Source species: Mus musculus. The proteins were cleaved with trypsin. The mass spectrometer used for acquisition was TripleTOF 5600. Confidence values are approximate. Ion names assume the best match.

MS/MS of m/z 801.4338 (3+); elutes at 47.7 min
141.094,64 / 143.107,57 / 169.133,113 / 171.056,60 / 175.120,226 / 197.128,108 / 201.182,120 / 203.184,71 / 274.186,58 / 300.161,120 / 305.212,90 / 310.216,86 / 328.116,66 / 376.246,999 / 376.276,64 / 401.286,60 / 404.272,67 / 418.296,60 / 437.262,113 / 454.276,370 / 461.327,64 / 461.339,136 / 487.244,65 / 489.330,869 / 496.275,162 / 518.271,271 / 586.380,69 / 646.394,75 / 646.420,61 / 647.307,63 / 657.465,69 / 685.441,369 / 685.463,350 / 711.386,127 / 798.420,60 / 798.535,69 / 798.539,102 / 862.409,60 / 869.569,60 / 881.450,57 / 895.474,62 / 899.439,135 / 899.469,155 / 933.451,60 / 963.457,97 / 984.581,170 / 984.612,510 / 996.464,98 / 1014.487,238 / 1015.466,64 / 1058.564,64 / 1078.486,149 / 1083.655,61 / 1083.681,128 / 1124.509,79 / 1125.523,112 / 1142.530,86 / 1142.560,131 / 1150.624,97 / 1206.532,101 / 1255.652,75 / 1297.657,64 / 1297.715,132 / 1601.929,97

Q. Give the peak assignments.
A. 175.12 y1 +R; 274.19 y2 +V; 518.27 y4 +PM[Oxidation]; 647.31 y5 +E; 862.41 y7 +SQ; 963.46 y8 +T; 1078.49 y9 +D; 1206.53 y10 +Q; 376.25 b1 +[iTRAQ8plex]-A; 489.33 b2 +I; 586.38 b3 +P; 685.46 b4 +V; 798.54 b5 +L; 869.57 b6 +A; 984.61 b7 +D; 1083.68 b8 +V; 454.28 y4-CH4SO; 1014.49 y9-CH4SO; 461.34 a2; 169.13 internal PV-CO; 197.13 internal PV; 496.28 internal PVLAD; 305.21 cleaved tag

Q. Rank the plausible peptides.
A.
1. [iTRAQ8plex]-AIPVLADVLQDTSQEPM[Oxidation]VR (99%)

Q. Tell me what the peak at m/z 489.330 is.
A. For m/z 489.330, the assignment is b2: the first 2 residues (AI), charge 1+.

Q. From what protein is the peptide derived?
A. Deoxyhypusine hydroxylase (Dohh, Q99LN9), residues 70 to 88.

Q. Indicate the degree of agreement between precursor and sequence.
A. The calculated value is m/z 801.4349, and the resulting error is -1.4 ppm.